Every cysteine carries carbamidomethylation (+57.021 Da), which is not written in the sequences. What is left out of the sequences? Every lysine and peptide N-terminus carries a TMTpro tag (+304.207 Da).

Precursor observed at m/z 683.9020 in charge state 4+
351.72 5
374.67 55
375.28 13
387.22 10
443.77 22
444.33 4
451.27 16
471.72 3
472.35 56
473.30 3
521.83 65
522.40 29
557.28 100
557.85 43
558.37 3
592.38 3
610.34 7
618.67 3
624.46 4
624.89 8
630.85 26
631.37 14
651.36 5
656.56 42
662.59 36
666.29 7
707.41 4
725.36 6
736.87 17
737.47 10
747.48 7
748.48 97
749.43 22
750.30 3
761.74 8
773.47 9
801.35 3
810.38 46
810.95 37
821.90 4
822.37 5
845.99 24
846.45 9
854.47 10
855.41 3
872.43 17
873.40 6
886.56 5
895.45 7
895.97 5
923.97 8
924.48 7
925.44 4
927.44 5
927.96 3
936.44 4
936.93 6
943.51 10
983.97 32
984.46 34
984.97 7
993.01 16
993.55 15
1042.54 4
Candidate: LNVAALGVAFDPAVQTLPEAK
Match probability: 99%
Modifications: only the fixed ones; Chemical formula: C113[13C]14H208N26[15N]4O35; Calculated mass: 2731.5769 Da; Precursor mass error: +0.7 ppm; Intensity explained: 39%; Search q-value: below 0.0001; Protein: Outer membrane stress sensor protease DegS (KY5_2774, A0A291Q840); Location: 881-901; Precursor neutral mass: 2731.579 Da
What each peak is:
* 451.27 = y1 +K
* 522.40 = y2 +A
* 651.36 = y3 +E
* 748.48 = y4 +P
* 374.67 = y4²⁺
* 810.38 = y12²⁺
* 845.99 = y13²⁺ +A
* 895.45 = y14²⁺ +V
* 923.97 = y15²⁺ +G
* 631.37 = b3 +LNV
* 773.47 = b5 +AA
* 943.51 = b7 +LG
* 993.01 = b17²⁺
* 983.97 = b17-H2O²⁺
* 630.85 = b10²⁺ or y9²⁺
* 736.87 = y11²⁺ or b12²⁺
* 749.43 = y4 13C

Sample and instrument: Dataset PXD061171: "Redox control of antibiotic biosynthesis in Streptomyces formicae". The sample was taken from Streptomyces formicae. The proteins were cleaved with trypsin. MS/MS on Orbitrap Eclipse, fragmentation by CID. Fragment masses are of low resolution, good to about 0.5 m/z.